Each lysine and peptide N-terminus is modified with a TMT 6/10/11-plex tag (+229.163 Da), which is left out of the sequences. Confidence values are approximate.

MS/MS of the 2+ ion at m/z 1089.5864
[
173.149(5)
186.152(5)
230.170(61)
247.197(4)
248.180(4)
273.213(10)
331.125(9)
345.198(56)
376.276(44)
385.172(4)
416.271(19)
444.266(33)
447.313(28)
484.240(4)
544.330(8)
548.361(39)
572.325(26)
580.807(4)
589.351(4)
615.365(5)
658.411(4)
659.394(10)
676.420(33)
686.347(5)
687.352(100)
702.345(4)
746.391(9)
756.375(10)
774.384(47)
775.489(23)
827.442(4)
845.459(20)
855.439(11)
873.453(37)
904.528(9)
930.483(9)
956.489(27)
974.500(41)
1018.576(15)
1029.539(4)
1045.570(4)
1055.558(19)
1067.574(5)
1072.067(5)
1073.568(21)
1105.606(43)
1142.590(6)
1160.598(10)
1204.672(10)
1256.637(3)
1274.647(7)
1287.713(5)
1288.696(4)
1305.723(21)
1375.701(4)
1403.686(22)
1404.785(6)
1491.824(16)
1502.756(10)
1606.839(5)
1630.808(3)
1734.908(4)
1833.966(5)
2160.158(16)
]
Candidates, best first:
1. DVQDSVTVSNEVQTAK (confidence 0.99)
Mods: only the fixed ones
Calculated monoisotopic mass: 2177.1581 Da
Mass error: +0.1 ppm
Measured neutral mass: 2177.158 Da
Ion assignments:
| m/z | ion |
|---|---|
| 230.17 | whole tag |
| 331.13 | internal QDS |
| 345.20 | b1 |
| 376.28 | y1 |
| 416.27 | a2 |
| 444.27 | b2 |
| 447.31 | y2 |
| 544.33 | a3 |
| 548.36 | y3 |
| 572.33 | b3 |
| 658.41 | y4-H2O |
| 659.39 | y4-NH3 |
| 676.42 | y4 |
| 687.35 | b4 |
| 746.39 | a5 |
| 756.38 | b5-H2O |
| 774.38 | b5 |
| 775.49 | y5 |
| 845.46 | a6 |
| 855.44 | b6-H2O |
| 873.45 | b6 |
| 904.53 | y6 |
| 956.49 | b7-H2O |
| 974.50 | b7 |
| 1018.58 | y7 |
| 1045.57 | a8 |
| 1055.56 | b8-H2O |
| 1073.57 | b8 |
| 1105.61 | y8 |
| 1142.59 | b9-H2O |
| 1160.60 | b9 |
| 1204.67 | y9 |
| 1256.64 | b10-H2O |
| 1274.65 | b10 |
| 1287.71 | y10-H2O |
| 1288.70 | y10-NH3 |
| 1305.72 | y10 |
| 1375.70 | a11 |
| 1403.69 | b11 |
| 1404.79 | y11 |
| 1491.82 | y12 |
| 1502.76 | b12 |
| 1606.84 | y13 |
| 1630.81 | b13 |
| 1734.91 | y14 |
| 1833.97 | y15 |

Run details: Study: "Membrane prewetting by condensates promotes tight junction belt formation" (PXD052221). Sample origin: Canis lupus familiaris. The sample: strain: MDCK-II. Proteolytic enzyme: trypsin. The experiment used Orbitrap Fusion Lumos as its mass spectrometer.